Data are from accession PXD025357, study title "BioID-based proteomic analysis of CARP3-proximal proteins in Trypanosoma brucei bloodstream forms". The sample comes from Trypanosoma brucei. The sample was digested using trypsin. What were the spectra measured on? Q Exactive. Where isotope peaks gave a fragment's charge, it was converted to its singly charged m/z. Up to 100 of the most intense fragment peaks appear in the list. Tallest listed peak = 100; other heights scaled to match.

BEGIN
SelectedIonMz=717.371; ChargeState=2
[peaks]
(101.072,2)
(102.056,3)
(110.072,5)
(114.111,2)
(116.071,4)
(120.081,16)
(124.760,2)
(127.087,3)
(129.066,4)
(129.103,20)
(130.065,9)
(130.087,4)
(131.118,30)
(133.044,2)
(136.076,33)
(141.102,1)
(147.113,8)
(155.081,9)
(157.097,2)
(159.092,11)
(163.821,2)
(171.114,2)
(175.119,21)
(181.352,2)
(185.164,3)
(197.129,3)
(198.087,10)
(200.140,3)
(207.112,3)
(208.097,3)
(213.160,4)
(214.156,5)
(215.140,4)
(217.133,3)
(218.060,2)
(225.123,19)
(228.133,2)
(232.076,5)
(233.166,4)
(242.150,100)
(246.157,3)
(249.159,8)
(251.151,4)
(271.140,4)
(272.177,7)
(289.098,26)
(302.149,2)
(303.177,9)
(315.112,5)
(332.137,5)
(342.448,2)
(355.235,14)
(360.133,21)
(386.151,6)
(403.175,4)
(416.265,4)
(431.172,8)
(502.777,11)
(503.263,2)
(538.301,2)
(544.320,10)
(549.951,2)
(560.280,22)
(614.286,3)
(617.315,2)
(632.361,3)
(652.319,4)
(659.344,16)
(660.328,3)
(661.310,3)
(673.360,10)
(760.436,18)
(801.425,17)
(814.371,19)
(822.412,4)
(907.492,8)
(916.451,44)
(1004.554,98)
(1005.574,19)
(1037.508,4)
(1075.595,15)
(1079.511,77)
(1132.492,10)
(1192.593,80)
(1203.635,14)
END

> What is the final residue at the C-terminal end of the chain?
R (arginine).

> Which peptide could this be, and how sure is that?
LQIYDQEQIQR
Estimated confidence: 99%

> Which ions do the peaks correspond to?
{"b2": 242.150, "y9": 1192.593, "y8": 1079.511, "y7": 916.451, "immonium Y": 136.076, "y1": 175.119, "b2-17": 225.123, "y6": 801.425, "b3": 355.235, "y5": 673.360, "y4": 544.320, "y2": 303.177, "a2": 214.156, "y10-17^2": 652.319, "y3": 416.265, "immonium E": 102.056, "immonium Q": 101.072}